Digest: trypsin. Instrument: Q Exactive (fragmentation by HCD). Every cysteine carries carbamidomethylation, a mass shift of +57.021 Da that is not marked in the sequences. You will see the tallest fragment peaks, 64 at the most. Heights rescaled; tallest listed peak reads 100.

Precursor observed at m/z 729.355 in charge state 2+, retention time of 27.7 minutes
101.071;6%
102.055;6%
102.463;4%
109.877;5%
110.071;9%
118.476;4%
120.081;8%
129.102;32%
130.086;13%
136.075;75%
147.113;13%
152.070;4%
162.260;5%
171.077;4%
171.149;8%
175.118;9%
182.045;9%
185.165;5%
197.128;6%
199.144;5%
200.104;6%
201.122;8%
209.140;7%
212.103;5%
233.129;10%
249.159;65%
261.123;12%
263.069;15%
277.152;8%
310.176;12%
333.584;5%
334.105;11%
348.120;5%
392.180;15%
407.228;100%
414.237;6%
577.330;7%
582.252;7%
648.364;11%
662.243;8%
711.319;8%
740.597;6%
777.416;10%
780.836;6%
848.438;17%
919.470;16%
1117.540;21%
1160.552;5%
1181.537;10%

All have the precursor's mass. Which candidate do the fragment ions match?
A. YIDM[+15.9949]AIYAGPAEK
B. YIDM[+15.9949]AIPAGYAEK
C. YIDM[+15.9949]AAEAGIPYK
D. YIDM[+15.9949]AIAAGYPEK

Option C, YIDM[+15.9949]AAEAGIPYK. Matched ions (b and y): 6 for A, 6 for B, 11 for C and 6 for D.

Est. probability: 99%
Peak identities: y1 = 147.113, y2 = 310.176, y3 = 407.228, y5 = 577.330, y6 = 648.364, y7 = 777.416, y8 = 848.438, y9 = 919.470, y11 = 1181.537, b2 = 277.152, b3 = 392.180, y1-H2O = 129.102, y1-NH3 = 130.086, y11-CH4SO = 1117.540, a2 = 249.159, PY internal = 261.123, DM[+15.9949] internal = 263.069, DM[+15.9949]A internal = 334.105, imm(E) = 102.055, imm(Y) = 136.075